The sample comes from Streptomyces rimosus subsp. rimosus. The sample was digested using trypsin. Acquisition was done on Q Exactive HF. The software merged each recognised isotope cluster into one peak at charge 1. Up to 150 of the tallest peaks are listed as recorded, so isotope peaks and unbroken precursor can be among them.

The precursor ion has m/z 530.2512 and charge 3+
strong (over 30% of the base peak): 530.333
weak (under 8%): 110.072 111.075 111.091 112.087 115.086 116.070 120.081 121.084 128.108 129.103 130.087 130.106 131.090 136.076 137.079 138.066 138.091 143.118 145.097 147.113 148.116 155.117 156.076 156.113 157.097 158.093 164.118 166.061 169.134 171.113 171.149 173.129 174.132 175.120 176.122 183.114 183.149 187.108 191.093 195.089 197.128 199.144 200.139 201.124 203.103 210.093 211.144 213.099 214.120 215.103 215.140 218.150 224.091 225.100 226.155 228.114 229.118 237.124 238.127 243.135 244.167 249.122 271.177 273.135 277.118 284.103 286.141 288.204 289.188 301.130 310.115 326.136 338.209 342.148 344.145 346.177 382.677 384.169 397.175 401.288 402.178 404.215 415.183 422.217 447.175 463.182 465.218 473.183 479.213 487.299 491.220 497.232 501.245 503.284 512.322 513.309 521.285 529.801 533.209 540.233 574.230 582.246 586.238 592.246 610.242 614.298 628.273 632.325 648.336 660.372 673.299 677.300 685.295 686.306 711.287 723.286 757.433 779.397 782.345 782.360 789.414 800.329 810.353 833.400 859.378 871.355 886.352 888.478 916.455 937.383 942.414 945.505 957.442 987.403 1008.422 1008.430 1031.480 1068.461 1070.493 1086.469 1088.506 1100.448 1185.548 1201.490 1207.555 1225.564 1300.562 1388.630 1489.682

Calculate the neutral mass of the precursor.
From (m/z − 1.00728) × 3 we get 1587.732 Da.

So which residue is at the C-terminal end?
K = lysine.

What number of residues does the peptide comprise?
It contains 14 residues.

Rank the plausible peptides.
VTYHGN[Deamidated]HFEVDAAK 0.99

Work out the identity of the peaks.
110.072	imm(H)
111.075	imm(H) isotope
120.081	imm(F)
121.084	imm(F) isotope
129.103	y1-H2O
130.087	y1-NH3
130.106	y1-H2O isotope
131.090	y1-NH3 isotope
136.076	imm(Y)
137.079	imm(Y) isotope
145.097	y3 2+
147.113	y1
148.116	y1 isotope
173.129	a2
174.132	a2 isotope
183.114	b2-H2O
187.108	internal VD-CO
195.089	internal HG
200.139	y2-H2O
201.124	b2
215.103	internal VD
218.150	y2
229.118	internal EV
249.122	internal FE-CO
271.177	y3-H2O
273.135	internal YH-CO
277.118	internal FE
286.141	internal VDA
289.188	y3
301.130	internal YH
310.115	internal HGN[Deamidated]
326.136	internal EVD-H2O
344.145	internal EVD
346.177	b3-H2O
384.169	internal TYH-H2O
402.178	internal TYH
404.215	y4
415.183	internal EVDA
447.175	internal HGN[Deamidated]H
473.183	internal YHGN[Deamidated]
479.213	b8 2+
497.232	y13 3+
501.245	b4
503.284	y5
632.325	y6
673.299	b6
677.300	b12-H2O 2+
686.306	b12 2+
779.397	y7
782.360	a7
810.353	b7
916.455	y8
1031.480	y9
1068.461	b9-H2O
1070.493	y10-H2O
1086.469	b9
1088.506	y10
1185.548	b10
1207.555	y11-H2O
1225.564	y11
1300.562	b11
1388.630	y12
1489.682	y13